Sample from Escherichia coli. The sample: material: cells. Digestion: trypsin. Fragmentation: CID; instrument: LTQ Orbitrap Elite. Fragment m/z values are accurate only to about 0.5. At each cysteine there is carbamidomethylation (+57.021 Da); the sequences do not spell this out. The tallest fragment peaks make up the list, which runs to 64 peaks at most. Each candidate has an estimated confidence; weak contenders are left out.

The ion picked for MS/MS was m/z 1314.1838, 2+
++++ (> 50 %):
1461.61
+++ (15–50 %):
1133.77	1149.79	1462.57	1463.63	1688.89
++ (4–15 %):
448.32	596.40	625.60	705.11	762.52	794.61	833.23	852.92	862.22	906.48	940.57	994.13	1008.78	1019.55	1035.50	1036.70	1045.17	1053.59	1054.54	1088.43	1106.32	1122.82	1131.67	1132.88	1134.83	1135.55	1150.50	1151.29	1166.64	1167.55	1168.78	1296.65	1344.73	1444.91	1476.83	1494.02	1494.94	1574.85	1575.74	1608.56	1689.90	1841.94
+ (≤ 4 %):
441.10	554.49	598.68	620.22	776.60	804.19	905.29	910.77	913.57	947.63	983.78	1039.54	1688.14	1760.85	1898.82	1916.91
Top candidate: ANAATGNLNILLPMVTSLDEVDEAR
How sure: 90%
Mods: none
Molecular formula: C111H187N31O40S
Theoretical neutral mass: 2626.3272 Da
Precursor mass error: +9.8 ppm
Share of listed intensity explained: 40%
Cleavages seen: 5 of 24
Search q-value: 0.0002
Stretches of unproven order: A1-I10, P13-V15, T16-L18, D19-R25
Annotation: 833.23 (y_7); 940.57 (b_10); 1035.50 (b_11-H2O); 1036.70 (b_11-NH3); 1053.59 (b_11); 1149.79 (b_12-NH3); 1166.64 (b_12); 1461.61 (y_13); 1462.57 (y_13 13C); 1476.83 (b_15-NH3); 1494.02 (b_15); 1494.94 (b_15 13C); 1574.85 (y_14)